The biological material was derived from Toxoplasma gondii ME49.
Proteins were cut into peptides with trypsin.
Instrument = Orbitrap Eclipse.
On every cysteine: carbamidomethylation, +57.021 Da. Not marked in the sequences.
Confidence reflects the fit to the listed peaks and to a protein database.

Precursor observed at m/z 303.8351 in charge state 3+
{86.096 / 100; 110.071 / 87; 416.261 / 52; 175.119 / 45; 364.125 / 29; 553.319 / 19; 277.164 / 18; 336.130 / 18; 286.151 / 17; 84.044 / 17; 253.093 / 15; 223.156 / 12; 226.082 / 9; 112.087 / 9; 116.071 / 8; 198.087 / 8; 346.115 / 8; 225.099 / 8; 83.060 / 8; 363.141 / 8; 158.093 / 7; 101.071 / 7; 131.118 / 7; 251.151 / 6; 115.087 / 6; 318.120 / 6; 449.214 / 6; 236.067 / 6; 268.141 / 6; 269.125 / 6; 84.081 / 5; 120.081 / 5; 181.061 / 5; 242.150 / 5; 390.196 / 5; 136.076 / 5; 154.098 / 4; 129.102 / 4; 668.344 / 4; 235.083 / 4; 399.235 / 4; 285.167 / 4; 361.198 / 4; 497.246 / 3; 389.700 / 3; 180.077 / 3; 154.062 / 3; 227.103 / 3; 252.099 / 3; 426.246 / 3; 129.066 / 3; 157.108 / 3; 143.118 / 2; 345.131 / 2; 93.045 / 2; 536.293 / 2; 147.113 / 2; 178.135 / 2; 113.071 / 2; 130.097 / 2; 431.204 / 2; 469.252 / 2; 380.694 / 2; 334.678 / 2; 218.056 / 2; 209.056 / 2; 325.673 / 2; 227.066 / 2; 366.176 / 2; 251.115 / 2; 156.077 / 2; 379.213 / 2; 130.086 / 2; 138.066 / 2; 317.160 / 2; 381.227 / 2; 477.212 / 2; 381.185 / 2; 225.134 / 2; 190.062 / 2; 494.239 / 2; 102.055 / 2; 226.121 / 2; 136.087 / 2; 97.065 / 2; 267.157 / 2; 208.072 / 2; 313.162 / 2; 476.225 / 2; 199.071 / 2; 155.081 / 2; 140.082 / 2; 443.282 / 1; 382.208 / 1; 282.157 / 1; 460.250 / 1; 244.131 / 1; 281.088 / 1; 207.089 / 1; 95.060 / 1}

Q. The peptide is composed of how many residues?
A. 7 amino acid residues.

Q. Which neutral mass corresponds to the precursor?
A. The value is 908.483 Da, the product of (m/z − 1.00728) and 3.

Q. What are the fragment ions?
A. imm. Q-NH3 84.044; imm. L/I 86.096; imm. Q 101.071; imm. H 110.071; imm. R-NH3 112.087; y1-H2O 157.108; y1-NH3 158.093; y1 175.119; HI-CO internal 223.156; DH-CO internal 225.099; b2 242.150; HI internal 251.151; DH internal 253.093; y4 2+ 277.164; y2-H2O 285.167; y2-NH3 286.151; y5-H2O 2+ 325.673; y5 2+ 334.678; DHI internal 366.176; y6-H2O 2+ 389.700; y6-NH3 2+ 390.196; y3-NH3 399.235; y3 416.261; b4-H2O 476.225; b4-NH3 477.212; b4 494.239; y4-NH3 536.293; y4 553.319; y5 668.344

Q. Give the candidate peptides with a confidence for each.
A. LQDHIQR [0.85]

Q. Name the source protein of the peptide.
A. non-specific serine/threonine protein kinase (ROP24, S8F7P3), residues 506 to 512.